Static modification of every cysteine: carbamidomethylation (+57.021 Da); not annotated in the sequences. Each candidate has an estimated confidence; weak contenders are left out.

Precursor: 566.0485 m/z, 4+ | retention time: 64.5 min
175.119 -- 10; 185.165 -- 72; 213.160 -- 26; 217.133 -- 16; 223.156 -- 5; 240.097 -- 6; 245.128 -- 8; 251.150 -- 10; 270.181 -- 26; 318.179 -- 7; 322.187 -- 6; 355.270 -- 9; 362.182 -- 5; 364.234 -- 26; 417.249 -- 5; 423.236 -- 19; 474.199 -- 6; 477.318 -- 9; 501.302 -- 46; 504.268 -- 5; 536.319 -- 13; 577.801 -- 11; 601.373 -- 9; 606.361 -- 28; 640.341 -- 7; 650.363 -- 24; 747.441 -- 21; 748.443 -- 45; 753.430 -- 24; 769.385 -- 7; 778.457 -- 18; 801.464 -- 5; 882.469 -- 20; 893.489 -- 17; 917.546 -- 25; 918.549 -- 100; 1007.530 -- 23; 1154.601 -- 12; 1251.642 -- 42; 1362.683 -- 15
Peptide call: LIHIEFEQPFNDKNITFR
P(correct): 99%
Alternative assignments: none close
Modifications: none | Formula: C105H157N27O29 | Matched intensity: 47% | Cleavages seen: 15 of 17 | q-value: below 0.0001 | Protein match: Phosphoribosylformylglycinamidine synthase (SMACR_03769, A0A8S8ZIR4) | Protein positions: 115-132 | Species: Sordaria macrospora | Residues whose order the peaks leave open: L1-H3
Interpreted peaks: 175.119 (y1) | 217.133 (internal PF-CO) | 223.156 (internal IH-CO) | 245.128 (internal PF) | 251.150 (internal IH) | 322.187 (y2) | 364.234 (b3) | 423.236 (y3) | 474.199 (internal PFND) | 477.318 (b4) | 504.268 (y8++) | 536.319 (y4) | 577.801 (y9++) | 606.361 (b5) | 650.363 (y5) | 753.430 (b6) | 778.457 (y6) | 882.469 (b7) | 893.489 (y7) | 1007.530 (y8) | 1154.601 (y9) | 1251.642 (y10) | 1362.683 (y11-NH3)
Further peaks fit a co-eluting peptide: VIGIFVPSVAK [z=2] - 213.160 (b2) | 270.181 (b3) | 501.302 (y5) | 747.441 (y7) | 917.546 (y9)

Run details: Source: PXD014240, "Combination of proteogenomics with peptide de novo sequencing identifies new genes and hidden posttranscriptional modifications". The origin of the sample is Sordaria macrospora. The sample: strain: R19027 (wild type); genotype: wild type; genome: PRJNA391581; material: mycelium; time: 7 days; medium: BMM liquid medium; method: trypsin digestion, pH 8. Proteins were proteolysed with trypsin.